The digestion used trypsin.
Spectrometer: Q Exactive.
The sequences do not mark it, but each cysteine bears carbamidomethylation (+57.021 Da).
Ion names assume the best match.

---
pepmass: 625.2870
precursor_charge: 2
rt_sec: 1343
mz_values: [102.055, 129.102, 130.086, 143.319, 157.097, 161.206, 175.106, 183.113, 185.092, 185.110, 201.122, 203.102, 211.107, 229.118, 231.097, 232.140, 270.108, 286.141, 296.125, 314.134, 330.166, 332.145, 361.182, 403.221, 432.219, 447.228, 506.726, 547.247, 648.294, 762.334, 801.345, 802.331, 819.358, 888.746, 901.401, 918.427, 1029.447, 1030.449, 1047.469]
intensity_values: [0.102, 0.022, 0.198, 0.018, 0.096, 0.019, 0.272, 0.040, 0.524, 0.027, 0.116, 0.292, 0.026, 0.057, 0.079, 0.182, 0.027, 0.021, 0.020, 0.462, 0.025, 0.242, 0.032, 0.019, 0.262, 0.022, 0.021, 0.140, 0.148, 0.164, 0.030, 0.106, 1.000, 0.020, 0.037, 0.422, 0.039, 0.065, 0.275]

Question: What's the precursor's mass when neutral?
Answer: Subtract 1.00728 from the m/z and multiply the result by 2: 1248.559 Da.

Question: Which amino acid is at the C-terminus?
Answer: Arginine (R).

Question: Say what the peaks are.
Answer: 232.140 [y2 +GR] | 361.182 [y3 +E] | 432.219 [y4 +A] | 547.247 [y5 +D] | 648.294 [y6 +T] | 762.334 [y7 +N] | 819.358 [y8 +G] | 918.427 [y9 +V] | 1047.469 [y10 +E] | 203.102 [b2 +TT] | 332.145 [b3 +E] | 801.345 [y8-H2O] | 802.331 [y8-NH3] | 901.401 [y9-NH3] | 1030.449 [y10-NH3] | 185.092 [b2-H2O] | 314.134 [b3-H2O] | 175.106 [a2] | 129.102 [VG-CO internal] | 157.097 [VG internal] | 201.122 [EV-CO internal] | 211.107 [EV-H2O internal] | 229.118 [EV internal] | 231.097 [TE internal] | 286.141 [EVG internal] | 330.166 [TEV internal] | 102.055 [imm. E]

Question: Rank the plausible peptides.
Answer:
#1 TTEVGNTDAEGR: 0.99

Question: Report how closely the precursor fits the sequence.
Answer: The calculated value is m/z 625.2864, and the resulting error is +1.0 ppm.